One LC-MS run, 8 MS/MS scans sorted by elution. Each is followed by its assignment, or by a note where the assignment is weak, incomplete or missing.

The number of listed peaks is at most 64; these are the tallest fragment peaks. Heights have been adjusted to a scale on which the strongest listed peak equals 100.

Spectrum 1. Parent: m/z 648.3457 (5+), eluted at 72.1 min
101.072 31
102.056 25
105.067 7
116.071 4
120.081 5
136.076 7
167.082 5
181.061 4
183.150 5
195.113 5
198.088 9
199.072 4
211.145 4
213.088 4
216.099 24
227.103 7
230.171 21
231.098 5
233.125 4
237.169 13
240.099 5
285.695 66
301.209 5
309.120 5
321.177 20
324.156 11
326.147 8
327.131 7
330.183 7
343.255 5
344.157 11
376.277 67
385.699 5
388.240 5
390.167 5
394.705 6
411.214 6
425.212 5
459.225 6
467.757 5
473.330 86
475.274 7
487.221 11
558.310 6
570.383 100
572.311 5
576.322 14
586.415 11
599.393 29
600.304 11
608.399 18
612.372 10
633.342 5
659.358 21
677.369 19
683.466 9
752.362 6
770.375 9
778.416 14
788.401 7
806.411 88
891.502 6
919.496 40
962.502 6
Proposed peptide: (+229.16)-ASSTTELPPEYLTSPLSQQS(+79.97)QLPPK(+229.16) (35%); (+229.16)-ASSTTELPPEYLTS(+79.97)PLSQQSQLPPK(+229.16) (30%); (+229.16)-ASSTTELPPEY(+79.97)LTSPLSQQSQLPPK(+229.16) (10%); (+229.16)-ASSTTELPPEYLTSPLS(+79.97)QQSQLPPK(+229.16) (10%); other (15%)
From protein: Hepatocyte growth factor-regulated tyrosine kinase substrate (Hgs, Q99LI8)
Ion assignments (first sequence):
101.072 31 imm. Q
102.056 25 imm. E
105.067 7 n/a
116.071 4 n/a
120.081 5 n/a
136.076 7 imm. Y
167.082 5 n/a
181.061 4 n/a
183.150 5 internal LP-CO
195.113 5 internal PP
198.088 9 internal SQ-H2O
199.072 4 n/a
211.145 4 internal LP
213.088 4 internal TE-H2O
216.099 24 internal SQ
227.103 7 internal PE
230.171 21 intact tag
231.098 5 internal TE
233.125 4 n/a
237.169 13 y(2)++
240.099 5 n/a
285.695 66 y(3)++
301.209 5 b(1)
309.120 5 n/a
321.177 20 n/a
324.156 11 internal PPE
326.147 8 internal SQQ-H2O
327.131 7 n/a
330.183 7 n/a
343.255 5 n/a
344.157 11 internal SQQ
376.277 67 y(1)
385.699 5 n/a
388.240 5 b(2)
390.167 5 internal PEY
394.705 6 n/a
411.214 6 n/a
425.212 5 n/a
459.225 6 n/a
467.757 5 n/a
473.330 86 y(2)
475.274 7 b(3)
487.221 11 internal PPEY
558.310 6 b(4)-H2O
570.383 100 y(3)
572.311 5 n/a
576.322 14 b(4)
586.415 11 n/a
599.393 29 n/a
600.304 11 internal PPEYL
608.399 18 n/a
612.372 10 n/a
633.342 5 n/a
659.358 21 b(5)-H2O
677.369 19 b(5)
683.466 9 y(4)
752.362 6 n/a
770.375 9 n/a
778.416 14 a(6)
788.401 7 b(6)-H2O
806.411 88 b(6)
891.502 6 a(7)
919.496 40 b(7)
962.502 6 n/a

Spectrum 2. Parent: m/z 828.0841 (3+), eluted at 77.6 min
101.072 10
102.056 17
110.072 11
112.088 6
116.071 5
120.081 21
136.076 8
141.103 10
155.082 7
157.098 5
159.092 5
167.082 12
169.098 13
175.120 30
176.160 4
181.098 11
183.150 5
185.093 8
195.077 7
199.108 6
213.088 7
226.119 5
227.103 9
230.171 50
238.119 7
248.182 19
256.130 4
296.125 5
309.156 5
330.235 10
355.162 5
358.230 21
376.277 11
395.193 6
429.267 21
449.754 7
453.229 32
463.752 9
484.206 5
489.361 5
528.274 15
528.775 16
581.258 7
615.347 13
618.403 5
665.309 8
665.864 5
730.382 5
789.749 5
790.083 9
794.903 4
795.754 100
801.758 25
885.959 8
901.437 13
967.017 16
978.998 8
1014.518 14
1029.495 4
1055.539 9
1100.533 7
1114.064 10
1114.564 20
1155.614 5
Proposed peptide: (+229.16)-QAWLS(+79.97)EEVLAQPRPDMFR (90%)
Elemental formula: C105[13C]4H170N28[15N]O33PS; Matched intensity: 36%; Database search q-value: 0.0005; From protein: Regulator of G-protein signaling 14 (Rgs14, P97492)
Ion assignments:
101.072 10 imm. Q
102.056 17 imm. E
110.072 11 n/a
112.088 6 imm. R-NH3
116.071 5 n/a
120.081 21 imm. F
136.076 8 n/a
141.103 10 n/a
155.082 7 n/a
157.098 5 n/a
159.092 5 imm. W
167.082 12 n/a
169.098 13 n/a
175.120 30 y(1)
176.160 4 n/a
181.098 11 n/a
183.150 5 n/a
185.093 8 n/a
195.077 7 n/a
199.108 6 n/a
213.088 7 n/a
226.119 5 n/a
227.103 9 n/a
230.171 50 intact tag
238.119 7 n/a
248.182 19 n/a
256.130 4 n/a
296.125 5 n/a
309.156 5 n/a
330.235 10 a(1)
355.162 5 n/a
358.230 21 b(1)
376.277 11 n/a
395.193 6 n/a
429.267 21 b(2)
449.754 7 n/a
453.229 32 y(3)
463.752 9 n/a
484.206 5 n/a
489.361 5 n/a
528.274 15 n/a
528.775 16 n/a
581.258 7 n/a
615.347 13 b(3)
618.403 5 n/a
665.309 8 y(5)
665.864 5 n/a
730.382 5 n/a
789.749 5 n/a
790.083 9 n/a
794.903 4 n/a
795.754 100 n/a
801.758 25 n/a
885.959 8 n/a
901.437 13 y(7)-NH3
967.017 16 n/a
978.998 8 n/a
1014.518 14 n/a
1029.495 4 y(8)-NH3
1055.539 9 b(7)-H3PO4
1100.533 7 y(9)-NH3
1114.064 10 n/a
1114.564 20 n/a
1155.614 5 n/a

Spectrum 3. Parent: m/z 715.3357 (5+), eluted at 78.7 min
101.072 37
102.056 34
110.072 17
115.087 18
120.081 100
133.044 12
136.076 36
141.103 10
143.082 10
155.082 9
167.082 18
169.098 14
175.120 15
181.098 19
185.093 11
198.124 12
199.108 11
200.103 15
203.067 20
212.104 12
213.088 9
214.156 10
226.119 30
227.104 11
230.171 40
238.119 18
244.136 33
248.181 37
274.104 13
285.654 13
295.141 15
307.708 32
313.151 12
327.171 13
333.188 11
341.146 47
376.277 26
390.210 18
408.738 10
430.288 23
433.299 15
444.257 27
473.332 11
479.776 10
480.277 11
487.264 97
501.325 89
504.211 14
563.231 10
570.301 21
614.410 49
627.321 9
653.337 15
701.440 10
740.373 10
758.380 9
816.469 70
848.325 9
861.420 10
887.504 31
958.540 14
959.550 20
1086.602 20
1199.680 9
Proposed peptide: (+229.16)-TVAISDAAQLPQDYC(+57.02)TT(+79.97)PGGTLFSTT(+79.97)PGGTR (55%); (+229.16)-TVAISDAAQLPQDYC(+57.02)TTPGGT(+79.97)LFSTT(+79.97)PGGTR (20%); (+229.16)-TVAISDAAQLPQDYC(+57.02)T(+79.97)TPGGTLFSTT(+79.97)PGGTR (10%); (+229.16)-TVAISDAAQLPQDY(+79.97)C(+57.02)TTPGGTLFSTT(+79.97)PGGTR (5%)
From protein: Eukaryotic translation initiation factor 4E-binding protein 2 (Eif4ebp2, P70445)
Ion assignments (first sequence):
101.072 37 imm. Q
102.056 34 n/a
110.072 17 n/a
115.087 18 internal AA-CO
120.081 100 imm. F
133.044 12 imm. C(cam)
136.076 36 imm. Y
141.103 10 n/a
143.082 10 internal AA
155.082 9 internal PG
167.082 18 n/a
169.098 14 n/a
175.120 15 y(1)
181.098 19 n/a
185.093 11 n/a
198.124 12 internal PQ-CO
199.108 11 n/a
200.103 15 internal AQ
203.067 20 internal SD
212.104 12 internal PGG
213.088 9 n/a
214.156 10 n/a
226.119 30 internal PQ
227.104 11 n/a
230.171 40 intact tag
238.119 18 n/a
244.136 33 y(5)++
248.181 37 n/a
274.104 13 internal SDA
285.654 13 y(6)-H3PO4++
295.141 15 n/a
307.708 32 n/a
313.151 12 internal PGGT
327.171 13 n/a
333.188 11 y(3)
341.146 47 internal PQD
376.277 26 n/a
390.210 18 y(4)
408.738 10 n/a
430.288 23 b(2)
433.299 15 n/a
444.257 27 n/a
473.332 11 a(3)
479.776 10 n/a
480.277 11 n/a
487.264 97 y(5)
501.325 89 b(3)
504.211 14 internal PQDY
563.231 10 n/a
570.301 21 y(6)-H3PO4
614.410 49 b(4)
627.321 9 n/a
653.337 15 n/a
701.440 10 b(5)
740.373 10 n/a
758.380 9 y(8)-H3PO4
816.469 70 b(6)
848.325 9 n/a
861.420 10 n/a
887.504 31 b(7)
958.540 14 b(8)
959.550 20 n/a
1086.602 20 b(9)
1199.680 9 b(10)

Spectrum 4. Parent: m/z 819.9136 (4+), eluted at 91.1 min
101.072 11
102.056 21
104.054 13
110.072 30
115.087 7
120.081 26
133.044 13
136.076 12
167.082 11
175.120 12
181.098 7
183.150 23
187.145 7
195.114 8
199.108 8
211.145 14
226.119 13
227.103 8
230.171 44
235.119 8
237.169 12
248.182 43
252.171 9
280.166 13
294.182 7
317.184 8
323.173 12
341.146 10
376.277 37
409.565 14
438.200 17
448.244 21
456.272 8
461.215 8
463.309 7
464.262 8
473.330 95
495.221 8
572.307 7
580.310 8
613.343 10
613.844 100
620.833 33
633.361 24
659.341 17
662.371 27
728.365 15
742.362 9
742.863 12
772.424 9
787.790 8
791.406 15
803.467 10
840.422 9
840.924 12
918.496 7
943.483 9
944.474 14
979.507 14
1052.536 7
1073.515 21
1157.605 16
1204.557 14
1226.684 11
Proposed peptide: (+229.16)-SMPNLGDEMLS(+79.97)PITLEPPQNGLC(+57.02)PK(+229.16) (85%); other (15%)
Elemental formula: C133[13C]8H233N32[15N]2O46PS3; Matched intensity: 37%; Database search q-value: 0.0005; From protein: Sorbin and SH3 domain-containing protein 2 (Sorbs2, Q3UTJ2)
Ion assignments:
101.072 11 imm. Q
102.056 21 imm. E
104.054 13 imm. M
110.072 30 n/a
115.087 7 n/a
120.081 26 n/a
133.044 13 imm. C(cam)
136.076 12 n/a
167.082 11 n/a
175.120 12 n/a
181.098 7 n/a
183.150 23 n/a
187.145 7 n/a
195.114 8 n/a
199.108 8 n/a
211.145 14 n/a
226.119 13 n/a
227.103 8 n/a
230.171 44 intact tag
235.119 8 n/a
237.169 12 y(2)++
248.182 43 n/a
252.171 9 n/a
280.166 13 n/a
294.182 7 n/a
317.184 8 y(3)++
323.173 12 internal PPQ
341.146 10 n/a
376.277 37 y(1)
409.565 14 n/a
438.200 17 n/a
448.244 21 b(2)
456.272 8 n/a
461.215 8 n/a
463.309 7 n/a
464.262 8 n/a
473.330 95 y(2)
495.221 8 n/a
572.307 7 n/a
580.310 8 n/a
613.343 10 n/a
613.844 100 n/a
620.833 33 n/a
633.361 24 y(3)
659.341 17 b(4)
662.371 27 n/a
728.365 15 n/a
742.362 9 n/a
742.863 12 n/a
772.424 9 b(5)
787.790 8 n/a
791.406 15 n/a
803.467 10 y(5)
840.422 9 n/a
840.924 12 n/a
918.496 7 n/a
943.483 9 n/a
944.474 14 b(7)
979.507 14 n/a
1052.536 7 n/a
1073.515 21 b(8)
1157.605 16 n/a
1204.557 14 b(9)
1226.684 11 n/a

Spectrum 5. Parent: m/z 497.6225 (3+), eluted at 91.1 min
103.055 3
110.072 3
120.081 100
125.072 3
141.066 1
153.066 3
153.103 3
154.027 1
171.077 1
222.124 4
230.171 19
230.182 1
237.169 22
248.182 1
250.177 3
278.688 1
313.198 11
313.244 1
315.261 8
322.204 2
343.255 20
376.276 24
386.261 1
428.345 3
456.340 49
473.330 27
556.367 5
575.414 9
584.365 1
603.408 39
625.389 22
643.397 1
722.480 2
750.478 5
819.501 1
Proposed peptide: (+229.16)-ILFFST(+79.97)PK(+229.16) (98%)
Elemental formula: C64[13C]8H114N11[15N]2O18P; Matched intensity: 84%; From protein: 26S proteasome non-ATPase regulatory subunit 8 (Psmd8, Q9CX56)
Ion assignments:
103.055 3 n/a
110.072 3 n/a
120.081 100 imm. F
125.072 3 n/a
141.066 1 n/a
153.066 3 n/a
153.103 3 n/a
154.027 1 n/a
171.077 1 n/a
222.124 4 n/a
230.171 19 intact tag
230.182 1 n/a
237.169 22 y(2)++
248.182 1 n/a
250.177 3 n/a
278.688 1 y(3)-H3PO4++
313.198 11 n/a
313.244 1 n/a
315.261 8 a(1)
322.204 2 y(4)-H3PO4++
343.255 20 b(1)
376.276 24 y(1)
386.261 1 n/a
428.345 3 a(2)
456.340 49 b(2)
473.330 27 y(2)
556.367 5 y(3)-H3PO4
575.414 9 a(3)
584.365 1 n/a
603.408 39 b(3)
625.389 22 n/a
643.397 1 y(4)-H3PO4
722.480 2 a(4)
750.478 5 b(4)
819.501 1 b(5)-H2O

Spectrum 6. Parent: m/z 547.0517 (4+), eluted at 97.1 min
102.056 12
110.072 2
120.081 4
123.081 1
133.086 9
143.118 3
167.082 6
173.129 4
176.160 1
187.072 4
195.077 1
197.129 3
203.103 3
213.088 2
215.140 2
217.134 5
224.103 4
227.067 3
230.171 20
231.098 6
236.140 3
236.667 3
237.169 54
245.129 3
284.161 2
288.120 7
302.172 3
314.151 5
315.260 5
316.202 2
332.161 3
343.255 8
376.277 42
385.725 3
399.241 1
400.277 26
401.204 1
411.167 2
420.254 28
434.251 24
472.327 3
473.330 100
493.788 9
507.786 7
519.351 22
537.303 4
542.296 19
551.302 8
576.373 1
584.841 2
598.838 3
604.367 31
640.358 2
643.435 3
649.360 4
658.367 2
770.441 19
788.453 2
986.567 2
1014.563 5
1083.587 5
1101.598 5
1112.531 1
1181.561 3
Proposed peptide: (+229.16)-IGFGPS(+79.97)PFSLTEGLPK(+229.16) (99%)
Elemental formula: C94[13C]8H160N19[15N]2O29P; Matched intensity: 70%; From protein: Neurofilament heavy polypeptide (Nefh, P19246)
Ion assignments:
102.056 12 imm. E
110.072 2 n/a
120.081 4 imm. F
123.081 1 n/a
133.086 9 n/a
143.118 3 n/a
167.082 6 n/a
173.129 4 n/a
176.160 1 n/a
187.072 4 internal EG
195.077 1 n/a
197.129 3 internal LT-H2O
203.103 3 internal TE-CO
213.088 2 internal TE-H2O
215.140 2 internal LT
217.134 5 internal PF-CO
224.103 4 n/a
227.067 3 n/a
230.171 20 intact tag
231.098 6 internal TE
236.140 3 n/a
236.667 3 n/a
237.169 54 y(2)++
245.129 3 internal PF
284.161 2 internal SLT-H2O
288.120 7 internal TEG
302.172 3 internal SLT
314.151 5 internal PFS-H2O
315.260 5 a(1)
316.202 2 n/a
332.161 3 internal PFS
343.255 8 b(1)
376.277 42 y(1)
385.725 3 n/a
399.241 1 n/a
400.277 26 b(2)
401.204 1 internal LTEG
411.167 2 n/a
420.254 28 n/a
434.251 24 n/a
472.327 3 n/a
473.330 100 y(2)
493.788 9 n/a
507.786 7 n/a
519.351 22 a(3)
537.303 4 n/a
542.296 19 n/a
551.302 8 n/a
576.373 1 a(4)
584.841 2 n/a
598.838 3 n/a
604.367 31 b(4)
640.358 2 n/a
643.435 3 y(4)
649.360 4 n/a
658.367 2 n/a
770.441 19 b(6)-H3PO4
788.453 2 n/a
986.567 2 n/a
1014.563 5 b(8)-H3PO4
1083.587 5 n/a
1101.598 5 b(9)-H3PO4
1112.531 1 b(8)
1181.561 3 b(9)-H2O

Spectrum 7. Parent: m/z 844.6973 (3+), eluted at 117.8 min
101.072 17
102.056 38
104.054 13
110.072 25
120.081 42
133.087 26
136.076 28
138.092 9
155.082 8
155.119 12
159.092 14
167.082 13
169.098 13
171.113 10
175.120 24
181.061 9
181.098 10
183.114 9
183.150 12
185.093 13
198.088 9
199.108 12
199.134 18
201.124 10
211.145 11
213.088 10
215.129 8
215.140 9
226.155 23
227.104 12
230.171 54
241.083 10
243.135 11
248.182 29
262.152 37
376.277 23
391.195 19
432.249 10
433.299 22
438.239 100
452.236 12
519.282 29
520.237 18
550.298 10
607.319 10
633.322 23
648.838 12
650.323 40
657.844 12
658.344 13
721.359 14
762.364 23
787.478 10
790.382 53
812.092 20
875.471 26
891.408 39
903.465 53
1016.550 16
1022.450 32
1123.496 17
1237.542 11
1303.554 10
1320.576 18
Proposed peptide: (+229.16)-AMSMAS(+79.97)ILT(+79.97)NTMEELEESR (99%)
Elemental formula: C94[13C]4H169N24[15N]O42P2S3; Matched intensity: 45%; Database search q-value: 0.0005; From protein: Sodium channel protein type 2 subunit alpha (Scn2a, B1AWN6)
Ion assignments:
101.072 17 n/a
102.056 38 imm. E
104.054 13 imm. M
110.072 25 n/a
120.081 42 n/a
133.087 26 n/a
136.076 28 n/a
138.092 9 n/a
155.082 8 n/a
155.119 12 n/a
159.092 14 n/a
167.082 13 n/a
169.098 13 n/a
171.113 10 n/a
175.120 24 y(1)
181.061 9 n/a
181.098 10 n/a
183.114 9 n/a
183.150 12 n/a
185.093 13 n/a
198.088 9 n/a
199.108 12 n/a
199.134 18 n/a
201.124 10 n/a
211.145 11 n/a
213.088 10 n/a
215.129 8 n/a
215.140 9 n/a
226.155 23 n/a
227.104 12 n/a
230.171 54 intact tag
241.083 10 n/a
243.135 11 n/a
248.182 29 n/a
262.152 37 y(2)
376.277 23 n/a
391.195 19 y(3)
432.249 10 b(2)
433.299 22 n/a
438.239 100 n/a
452.236 12 n/a
519.282 29 b(3)
520.237 18 y(4)
550.298 10 n/a
607.319 10 n/a
633.322 23 y(5)
648.838 12 n/a
650.323 40 b(4)
657.844 12 n/a
658.344 13 n/a
721.359 14 b(5)
762.364 23 y(6)
787.478 10 n/a
790.382 53 b(6)-H3PO4
812.092 20 n/a
875.471 26 n/a
891.408 39 y(7)
903.465 53 b(7)-H3PO4
1016.550 16 b(8)-H3PO4
1022.450 32 y(8)
1123.496 17 y(9)
1237.542 11 y(10)
1303.554 10 n/a
1320.576 18 y(11)-H3PO4

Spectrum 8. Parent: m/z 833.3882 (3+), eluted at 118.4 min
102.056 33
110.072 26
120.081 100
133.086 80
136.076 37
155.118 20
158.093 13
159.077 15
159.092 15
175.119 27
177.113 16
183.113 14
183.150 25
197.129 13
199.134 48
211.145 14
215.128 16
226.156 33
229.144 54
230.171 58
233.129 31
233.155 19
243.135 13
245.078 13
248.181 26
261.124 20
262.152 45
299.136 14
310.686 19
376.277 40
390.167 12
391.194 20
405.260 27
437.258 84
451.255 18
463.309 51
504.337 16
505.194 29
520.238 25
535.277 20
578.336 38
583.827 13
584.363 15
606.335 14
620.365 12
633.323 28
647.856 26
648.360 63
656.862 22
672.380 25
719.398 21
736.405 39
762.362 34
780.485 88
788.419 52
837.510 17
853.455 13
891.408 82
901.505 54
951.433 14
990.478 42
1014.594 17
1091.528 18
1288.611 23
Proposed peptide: (+229.16)-AM(+15.99)SIAS(+79.97)ILT(+79.97)NTVEELEESR (95%); (+229.16)-AM(+15.99)SIAS(+79.97)ILTNT(+79.97)VEELEESR (5%)
Elemental formula: C95[13C]4H171N24[15N]O43P2S; Matched intensity: 36%; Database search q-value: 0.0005; From protein: Sodium channel protein type 1 subunit alpha (Scn1a, A2APX8)
Ion assignments (first sequence):
102.056 33 imm. E
110.072 26 n/a
120.081 100 n/a
133.086 80 n/a
136.076 37 n/a
155.118 20 n/a
158.093 13 y(1)-NH3
159.077 15 n/a
159.092 15 n/a
175.119 27 y(1)
177.113 16 n/a
183.113 14 n/a
183.150 25 n/a
197.129 13 n/a
199.134 48 n/a
211.145 14 n/a
215.128 16 n/a
226.156 33 n/a
229.144 54 n/a
230.171 58 intact tag
233.129 31 n/a
233.155 19 n/a
243.135 13 n/a
245.078 13 n/a
248.181 26 n/a
261.124 20 n/a
262.152 45 y(2)
299.136 14 n/a
310.686 19 n/a
376.277 40 n/a
390.167 12 n/a
391.194 20 y(3)
405.260 27 n/a
437.258 84 n/a
451.255 18 n/a
463.309 51 n/a
504.337 16 n/a
505.194 29 n/a
520.238 25 y(4)
535.277 20 b(3)
578.336 38 n/a
583.827 13 n/a
584.363 15 b(4)-CH4SO
606.335 14 n/a
620.365 12 a(4)
633.323 28 y(5)
647.856 26 n/a
648.360 63 b(4)
656.862 22 n/a
672.380 25 n/a
719.398 21 b(5)
736.405 39 n/a
762.362 34 y(6)
780.485 88 n/a
788.419 52 b(6)-H3PO4
837.510 17 n/a
853.455 13 n/a
891.408 82 y(7)
901.505 54 b(7)-H3PO4
951.433 14 n/a
990.478 42 y(8)
1014.594 17 b(8)-H3PO4
1091.528 18 y(9)
1288.611 23 y(11)-H3PO4

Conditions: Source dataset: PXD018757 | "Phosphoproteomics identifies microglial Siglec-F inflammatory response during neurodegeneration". Sample from Mus musculus. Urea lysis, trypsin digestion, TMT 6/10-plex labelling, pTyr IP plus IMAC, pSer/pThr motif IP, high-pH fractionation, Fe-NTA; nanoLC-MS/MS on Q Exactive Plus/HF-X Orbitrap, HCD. Digestion was done with trypsin. Ions fragmented via HCD.